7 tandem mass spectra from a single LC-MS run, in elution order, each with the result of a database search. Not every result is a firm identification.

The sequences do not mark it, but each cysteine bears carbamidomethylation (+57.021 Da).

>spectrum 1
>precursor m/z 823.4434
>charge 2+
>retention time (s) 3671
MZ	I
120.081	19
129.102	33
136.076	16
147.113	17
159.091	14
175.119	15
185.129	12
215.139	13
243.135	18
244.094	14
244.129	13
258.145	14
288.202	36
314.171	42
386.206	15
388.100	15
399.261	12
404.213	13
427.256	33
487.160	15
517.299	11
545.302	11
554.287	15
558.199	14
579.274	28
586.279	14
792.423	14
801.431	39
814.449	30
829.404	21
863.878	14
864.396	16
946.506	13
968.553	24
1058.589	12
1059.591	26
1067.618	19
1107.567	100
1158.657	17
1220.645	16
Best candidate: NEDKVLEWLIEQK via the M+2 peak
Certainty: 0.80
Annotation:
| m/z | ion |
|---|---|
| 129.102 | y1-H2O |
| 1059.591 | y8 13C |
| 147.113 | y1 |
| 386.206 | y3-H2O |
| 586.279 | b5 |
| 159.091 | imm. W |
| 258.145 | y2-NH3 |
| 244.094 | b2 |
| 404.213 | y3 |
| 1058.589 | y8 |
| 517.299 | y4 |

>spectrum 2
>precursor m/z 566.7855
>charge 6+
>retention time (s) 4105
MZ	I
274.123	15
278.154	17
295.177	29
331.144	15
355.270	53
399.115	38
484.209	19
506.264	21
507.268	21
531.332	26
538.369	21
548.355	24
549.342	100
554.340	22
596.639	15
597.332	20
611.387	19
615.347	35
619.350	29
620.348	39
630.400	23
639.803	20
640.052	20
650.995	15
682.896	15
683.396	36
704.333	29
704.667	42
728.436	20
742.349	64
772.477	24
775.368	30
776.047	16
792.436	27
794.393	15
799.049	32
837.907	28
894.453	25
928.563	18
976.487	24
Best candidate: VAFPSIILCAVNCYLSHQSGHHERPEFVK
Certainty: 0.90
Theoretical neutral mass: 3394.6703 Da; Error: -0.3 ppm; Explained intensity: 38%; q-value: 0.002; Peptide ends: one end was not made by the enzyme
Annotation:
| m/z | ion |
|---|---|
| 742.349 | y18(3+) |
| 704.667 | y17(3+) 13C |
| 615.347 | b6 |
| 799.049 | y20(3+) |
| 775.368 | y19(3+) |
| 619.350 | y5 |
| 704.333 | y17(3+) |
| 837.907 | y14(2+) |
| 894.453 | y15(2+) |
| 597.332 | b6-H2O |
| 728.436 | b7 |
| 794.393 | y13(2+) |
| 596.639 | y15(3+) |
| 650.995 | y16(3+) |
| 331.144 | int. CAV |

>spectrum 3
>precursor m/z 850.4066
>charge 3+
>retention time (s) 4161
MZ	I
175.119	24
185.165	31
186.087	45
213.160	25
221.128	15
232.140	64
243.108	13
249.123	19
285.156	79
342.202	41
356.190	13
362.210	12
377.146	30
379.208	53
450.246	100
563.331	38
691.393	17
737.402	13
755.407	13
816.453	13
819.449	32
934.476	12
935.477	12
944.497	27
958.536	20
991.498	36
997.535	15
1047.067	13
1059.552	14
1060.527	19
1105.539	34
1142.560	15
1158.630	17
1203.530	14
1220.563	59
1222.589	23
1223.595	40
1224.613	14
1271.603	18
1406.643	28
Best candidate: NAVAGTQISNWWDNGDQQIAFGR via the M+1 peak
Certainty: 0.99
Theoretical neutral mass: 2547.1891 Da; Explained intensity: 63%; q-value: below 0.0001
Annotation:
| m/z | ion |
|---|---|
| 450.246 | y4 |
| 285.156 | b3 |
| 232.140 | y2 |
| 1220.563 | y11 |
| 379.208 | y3 |
| 186.087 | b2 |
| 563.331 | y5 |
| 991.498 | y9 |
| 1105.539 | y10 |
| 819.449 | y7 |
| 1406.643 | y12 |
| 175.119 | y1 |
| 691.393 | y6 |
| 1142.560 | b11 |
| 1203.530 | y11-NH3 |
| 356.190 | b4 |
| 737.402 | b8-H2O |
| 755.407 | b8 |
| 935.477 | y8 13C |
| 934.476 | y8 |

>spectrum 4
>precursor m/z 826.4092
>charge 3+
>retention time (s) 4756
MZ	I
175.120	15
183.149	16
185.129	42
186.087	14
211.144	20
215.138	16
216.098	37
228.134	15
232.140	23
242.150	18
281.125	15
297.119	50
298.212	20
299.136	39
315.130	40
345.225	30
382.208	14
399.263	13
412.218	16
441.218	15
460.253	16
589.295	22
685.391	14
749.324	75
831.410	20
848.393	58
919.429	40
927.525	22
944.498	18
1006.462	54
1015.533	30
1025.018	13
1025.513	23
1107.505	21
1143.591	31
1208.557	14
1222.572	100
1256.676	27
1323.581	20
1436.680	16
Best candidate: EGQIAAVCYEVLQAINYLHER via the M+1 peak
Certainty: 0.90
Theoretical neutral mass: 2475.2216 Da; Explained intensity: 27%; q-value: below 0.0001
Annotation:
| m/z | ion |
|---|---|
| 297.119 | b3-H2O |
| 315.130 | b3 |
| 1143.591 | y9 |
| 1015.533 | y8 |
| 1256.676 | y10 |
| 1025.513 | y17(2+) 13C |
| 831.410 | y6 |
| 944.498 | y7 |
| 242.150 | int. AAV |
| 175.120 | y1 |
| 441.218 | y3 |
| 1025.018 | y17(2+) |

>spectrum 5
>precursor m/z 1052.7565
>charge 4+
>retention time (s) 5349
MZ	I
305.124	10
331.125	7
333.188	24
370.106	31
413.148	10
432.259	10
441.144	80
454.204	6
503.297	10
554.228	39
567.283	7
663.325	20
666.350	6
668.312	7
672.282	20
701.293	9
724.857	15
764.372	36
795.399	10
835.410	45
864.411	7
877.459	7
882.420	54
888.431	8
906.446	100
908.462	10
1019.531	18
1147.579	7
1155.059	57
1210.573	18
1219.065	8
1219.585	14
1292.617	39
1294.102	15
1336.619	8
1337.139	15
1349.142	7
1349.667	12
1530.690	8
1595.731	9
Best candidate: SPLGDSDPIPNQNLVEYVFKDVDEWSDQIAATCAVTGR via the M+1 peak
Certainty: 0.90
Theoretical neutral mass: 4205.9852 Da; Explained intensity: 45%; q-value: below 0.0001
Annotation:
| m/z | ion |
|---|---|
| 906.446 | y9 |
| 882.420 | b9 |
| 835.410 | y8 |
| 764.372 | y7 |
| 333.188 | y3 |
| 663.325 | y6 |
| 672.282 | b7 |
| 1019.531 | y10 |
| 503.297 | y5 |
| 432.259 | y4 |
| 888.431 | y9-H2O |
| 864.411 | b9-H2O |
| 331.125 | int. SDQ |
| 1147.579 | y11 |
| 454.204 | int. PNQN |

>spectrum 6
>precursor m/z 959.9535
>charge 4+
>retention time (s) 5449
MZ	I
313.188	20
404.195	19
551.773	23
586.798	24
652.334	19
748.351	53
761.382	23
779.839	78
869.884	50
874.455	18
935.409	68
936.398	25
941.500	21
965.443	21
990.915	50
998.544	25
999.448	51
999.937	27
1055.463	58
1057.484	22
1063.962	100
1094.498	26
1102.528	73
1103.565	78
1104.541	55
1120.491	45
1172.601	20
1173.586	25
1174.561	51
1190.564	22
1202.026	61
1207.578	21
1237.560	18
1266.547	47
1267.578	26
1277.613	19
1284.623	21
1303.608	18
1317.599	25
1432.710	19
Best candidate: IFASLNDLSQTLEYIEQMEDSGLEDMKDETLEK via the M+2 peak
Certainty: 0.90
Theoretical neutral mass: 3833.7751 Da; Explained intensity: 45%; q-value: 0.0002
Annotation:
| m/z | ion |
|---|---|
| 1063.962 | y18(2+) |
| 935.409 | y16(2+) |
| 1202.026 | y20(2+) |
| 1055.463 | y18-NH3(2+) |
| 999.448 | y17(2+) |
| 869.884 | y15(2+) |
| 990.915 | y17-NH3(2+) |
| 1266.547 | y21(2+) |
| 1120.491 | y19(2+) |
| 1173.586 | b11-NH3 |
| 761.382 | b7 |
| 1172.601 | b11-H2O |
| 1432.710 | b13 |
| 874.455 | b8 |
| 1237.560 | y10 |

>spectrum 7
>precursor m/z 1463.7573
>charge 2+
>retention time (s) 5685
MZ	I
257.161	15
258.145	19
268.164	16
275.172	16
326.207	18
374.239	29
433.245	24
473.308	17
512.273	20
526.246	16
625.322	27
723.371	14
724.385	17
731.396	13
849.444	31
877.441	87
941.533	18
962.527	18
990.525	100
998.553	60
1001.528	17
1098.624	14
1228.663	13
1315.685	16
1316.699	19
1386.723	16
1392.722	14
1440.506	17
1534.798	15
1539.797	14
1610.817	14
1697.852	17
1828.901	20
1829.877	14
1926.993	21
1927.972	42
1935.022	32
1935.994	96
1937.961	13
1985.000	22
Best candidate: ILAGELDHLPEEAFYMVGPIEEVVQK
Certainty: 0.40
Annotation:
| m/z | ion |
|---|---|
| 998.553 | y9 |
| 849.444 | b8 |
| 374.239 | y3 |
| 258.145 | y2-NH3 |
| 941.533 | y8 |
| 962.527 | b9 |
| 473.308 | y4 |
| 268.164 | int. GPI |
| 275.172 | y2 |
| 257.161 | y2-H2O |
| 1829.877 | b16 |
| 1228.663 | y11 |
| 731.396 | y6 |

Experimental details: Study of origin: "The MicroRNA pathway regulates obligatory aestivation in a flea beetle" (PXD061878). This one is from Psylliodes chrysocephalus. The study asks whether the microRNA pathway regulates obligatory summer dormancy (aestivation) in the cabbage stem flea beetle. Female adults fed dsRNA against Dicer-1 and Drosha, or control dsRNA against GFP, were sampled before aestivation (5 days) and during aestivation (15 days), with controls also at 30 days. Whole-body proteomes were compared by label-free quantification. Sample conditions: material: whole body, adult females (pool of 4). The proteins underwent trypsin digestion. Instrument: Q Exactive; fragmentation: HCD.